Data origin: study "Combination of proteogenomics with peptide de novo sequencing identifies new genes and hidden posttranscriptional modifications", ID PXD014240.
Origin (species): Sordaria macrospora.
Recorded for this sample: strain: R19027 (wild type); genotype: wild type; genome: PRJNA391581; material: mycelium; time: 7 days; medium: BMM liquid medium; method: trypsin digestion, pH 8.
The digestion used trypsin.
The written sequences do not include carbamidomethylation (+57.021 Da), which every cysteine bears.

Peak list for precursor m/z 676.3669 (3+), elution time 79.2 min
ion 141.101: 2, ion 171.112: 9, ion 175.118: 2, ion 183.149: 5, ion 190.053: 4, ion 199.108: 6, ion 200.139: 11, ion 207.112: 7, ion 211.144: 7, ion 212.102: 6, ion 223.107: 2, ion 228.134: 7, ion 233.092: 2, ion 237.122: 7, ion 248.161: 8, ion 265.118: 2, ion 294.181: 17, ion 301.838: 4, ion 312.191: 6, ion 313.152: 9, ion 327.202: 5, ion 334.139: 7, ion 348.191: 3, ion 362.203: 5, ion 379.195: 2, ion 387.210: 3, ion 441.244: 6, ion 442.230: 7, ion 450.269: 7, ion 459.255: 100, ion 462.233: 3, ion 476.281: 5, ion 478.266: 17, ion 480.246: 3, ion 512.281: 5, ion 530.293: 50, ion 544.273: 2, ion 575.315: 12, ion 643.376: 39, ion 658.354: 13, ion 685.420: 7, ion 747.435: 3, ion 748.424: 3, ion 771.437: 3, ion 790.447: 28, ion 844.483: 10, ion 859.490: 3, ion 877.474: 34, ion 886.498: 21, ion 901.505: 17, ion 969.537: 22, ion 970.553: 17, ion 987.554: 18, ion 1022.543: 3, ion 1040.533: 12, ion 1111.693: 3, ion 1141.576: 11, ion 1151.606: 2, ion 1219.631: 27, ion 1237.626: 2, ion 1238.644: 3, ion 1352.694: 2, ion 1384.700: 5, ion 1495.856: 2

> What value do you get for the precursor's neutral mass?
Computed: 2026.079 Da. Method: (m/z − 1.00728) × 3.

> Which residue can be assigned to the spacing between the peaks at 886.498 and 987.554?
The gap is 101.056, which matches threonine (T), residue mass 101.048.

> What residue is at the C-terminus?
Lysine (K).

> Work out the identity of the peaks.
248.161 (y2 +TK) | 362.203 (y3 +N) | 459.255 (y4 +P) | 530.293 (y5 +A) | 643.376 (y6 +L) | 790.447 (y7 +F) | 877.474 (y8 +S) | 1040.533 (y9 +Y) | 1141.576 (y10 +T) | 199.108 (b2 +TP) | 480.246 (b5 +PPS) | 886.498 (b9) | 987.554 (b10 +T) | 1237.626 (b12 +YS) | 1384.700 (b13 +F) | 441.244 (y4-H2O) | 442.230 (y4-NH3) | 512.281 (y5-H2O) | 387.210 (y7-NH3++) | 1022.543 (y9-H2O) | 462.233 (b5-H2O) | 658.354 (b7-H2O) | 969.537 (b10-H2O) | 1219.631 (b12-H2O) | 171.112 (a2) | 183.149 (internal PL-CO) | 211.144 (internal PL) | 212.102 (internal PN) | 237.122 (internal TY-CO) | 265.118 (internal TY) | 294.181 (internal PVP) | 312.191 (internal PLT) | 313.152 (internal PNT) | 348.191 (internal SFL) | 379.195 (internal PPPS) | 478.266 (internal PPSPV) | 575.315 (internal PPPSPV)

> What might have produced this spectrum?
TPPPSPVPLTYSFLAPNTK
Confidence in the match: secure

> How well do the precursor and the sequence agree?
Calculated m/z: 676.3665; error: +0.7 ppm.

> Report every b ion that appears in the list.
b2, b5, b9, b10, b12 and b13.

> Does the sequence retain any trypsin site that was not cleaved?
No.